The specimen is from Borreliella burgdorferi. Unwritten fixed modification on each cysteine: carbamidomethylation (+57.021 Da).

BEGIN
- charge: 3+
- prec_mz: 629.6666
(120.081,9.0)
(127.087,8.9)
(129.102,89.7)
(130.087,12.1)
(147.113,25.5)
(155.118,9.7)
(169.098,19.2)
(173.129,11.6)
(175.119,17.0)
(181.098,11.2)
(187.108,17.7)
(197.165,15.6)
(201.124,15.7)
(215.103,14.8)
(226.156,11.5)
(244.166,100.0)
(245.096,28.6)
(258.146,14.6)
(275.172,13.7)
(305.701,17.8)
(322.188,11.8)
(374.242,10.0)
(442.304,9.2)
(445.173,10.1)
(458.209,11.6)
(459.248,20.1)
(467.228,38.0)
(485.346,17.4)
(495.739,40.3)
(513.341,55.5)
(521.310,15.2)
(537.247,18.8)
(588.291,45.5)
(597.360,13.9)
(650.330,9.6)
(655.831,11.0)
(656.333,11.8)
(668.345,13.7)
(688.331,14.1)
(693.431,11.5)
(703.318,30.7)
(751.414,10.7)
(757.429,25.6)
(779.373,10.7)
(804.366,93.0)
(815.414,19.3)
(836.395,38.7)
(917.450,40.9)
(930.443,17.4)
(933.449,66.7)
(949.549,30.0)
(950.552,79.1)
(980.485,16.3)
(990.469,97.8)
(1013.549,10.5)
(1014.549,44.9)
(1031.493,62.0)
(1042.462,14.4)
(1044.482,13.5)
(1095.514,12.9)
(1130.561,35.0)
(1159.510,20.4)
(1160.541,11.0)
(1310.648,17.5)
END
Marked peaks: y1 175.119 | y2 322.188 | y3 459.248 | y4 588.291 | y5 703.318 | y6 804.366 | y7 917.450 | y8 1031.493 | y9 1130.561 | b4 442.304 | b5 513.341 | b6²⁺ 305.701 | b7 757.429 | y11-CH4SO 1310.648 | b7-CH4SO 693.431 | a5 485.346 | internal PM(ox)VN 458.209 | Imm-F 120.081
Shortlist:
#1 KISIAPM(ox)VNITDEHFR	0.99
Mass error: +3.2 ppm; Intensity explained: 32%; Precursor neutral mass: 1885.978 Da; Residues whose order the peaks leave open: K1-I4